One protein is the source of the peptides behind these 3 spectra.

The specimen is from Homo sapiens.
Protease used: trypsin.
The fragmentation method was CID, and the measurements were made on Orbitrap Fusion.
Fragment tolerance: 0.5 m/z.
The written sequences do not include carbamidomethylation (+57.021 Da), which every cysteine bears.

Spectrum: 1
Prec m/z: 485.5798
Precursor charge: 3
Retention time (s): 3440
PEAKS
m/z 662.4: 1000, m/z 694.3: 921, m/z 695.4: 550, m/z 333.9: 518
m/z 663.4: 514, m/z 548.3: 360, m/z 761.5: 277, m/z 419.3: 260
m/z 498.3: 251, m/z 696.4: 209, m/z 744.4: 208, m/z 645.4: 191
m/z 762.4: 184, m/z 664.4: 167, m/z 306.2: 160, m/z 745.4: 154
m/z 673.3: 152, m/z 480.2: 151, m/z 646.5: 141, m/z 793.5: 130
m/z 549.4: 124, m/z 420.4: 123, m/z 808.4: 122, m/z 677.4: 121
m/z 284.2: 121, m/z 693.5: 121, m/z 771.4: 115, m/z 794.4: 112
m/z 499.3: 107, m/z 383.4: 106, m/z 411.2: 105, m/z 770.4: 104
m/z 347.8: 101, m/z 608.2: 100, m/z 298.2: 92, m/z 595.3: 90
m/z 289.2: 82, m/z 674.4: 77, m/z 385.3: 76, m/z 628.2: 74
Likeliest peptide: CIHSPVVNELMR
Conf.: almost certain, 99%
Could also be: -
Fragment ions: 298.2: b5++, 306.2: y2, 347.8: b6++, 411.2: b3, 419.3: y3, 498.3: b4, 499.3: b4 13C, 548.3: y4, 549.4: y4 13C, 595.3: b5, 645.4: y5-NH3, 662.4: y5, 663.4: y5 13C, 694.3: b6, 744.4: y6-NH3, 761.5: y6, 793.5: b7

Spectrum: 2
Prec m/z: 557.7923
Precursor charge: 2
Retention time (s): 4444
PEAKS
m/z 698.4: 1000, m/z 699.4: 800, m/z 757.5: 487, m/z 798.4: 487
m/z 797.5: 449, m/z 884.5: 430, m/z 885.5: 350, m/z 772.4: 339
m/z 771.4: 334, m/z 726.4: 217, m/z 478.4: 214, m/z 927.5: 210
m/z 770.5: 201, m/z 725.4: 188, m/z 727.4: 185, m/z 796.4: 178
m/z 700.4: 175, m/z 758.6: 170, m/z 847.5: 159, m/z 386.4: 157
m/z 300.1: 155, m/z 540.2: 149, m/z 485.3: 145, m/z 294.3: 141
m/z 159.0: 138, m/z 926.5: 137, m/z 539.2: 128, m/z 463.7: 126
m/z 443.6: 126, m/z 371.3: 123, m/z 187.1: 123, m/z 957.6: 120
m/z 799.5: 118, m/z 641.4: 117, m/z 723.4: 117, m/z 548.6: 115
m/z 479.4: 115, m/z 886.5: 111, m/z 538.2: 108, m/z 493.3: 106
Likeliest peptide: ETSVGYAIFK
Conf.: almost certain, 99%
Could also be: -
Fragment ions: 294.3: y2, 300.1: b3-H2O, 478.4: y4, 493.3: y9++, 641.4: y5, 698.4: y6, 797.5: y7, 884.5: y8

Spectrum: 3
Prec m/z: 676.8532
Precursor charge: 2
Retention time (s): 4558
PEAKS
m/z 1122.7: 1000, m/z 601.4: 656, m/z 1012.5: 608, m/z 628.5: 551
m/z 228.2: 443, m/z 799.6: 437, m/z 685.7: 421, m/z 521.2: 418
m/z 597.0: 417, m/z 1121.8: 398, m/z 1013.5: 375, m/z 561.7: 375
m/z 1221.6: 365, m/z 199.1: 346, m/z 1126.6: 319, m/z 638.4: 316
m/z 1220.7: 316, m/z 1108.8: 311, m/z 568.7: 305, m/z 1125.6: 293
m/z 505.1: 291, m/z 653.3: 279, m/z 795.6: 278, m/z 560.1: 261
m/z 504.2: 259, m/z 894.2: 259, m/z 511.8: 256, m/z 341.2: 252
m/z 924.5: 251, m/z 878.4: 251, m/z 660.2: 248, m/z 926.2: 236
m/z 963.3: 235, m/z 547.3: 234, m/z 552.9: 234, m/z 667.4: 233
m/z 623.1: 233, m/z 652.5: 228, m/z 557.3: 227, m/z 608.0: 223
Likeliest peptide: LNLSCIHSPVVN
Conf.: almost certain, 99%
Could also be: -
Fragment ions: 228.2: b2, 341.2: b3, 511.8: b9++, 652.5: y6, 1012.5: y9, 1013.5: y9 13C, 1121.8: b10, 1125.6: y10, 1220.7: b11

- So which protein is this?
  Nucleolar protein 58 (NOP58, Q9Y2X3).

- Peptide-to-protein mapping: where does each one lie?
  ETSVGYAIFK (6-15), LNLSCIHSPVVN (102-113), CIHSPVVNELMR (106-117).

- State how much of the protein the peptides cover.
  5%, that is 26 of 529 residues.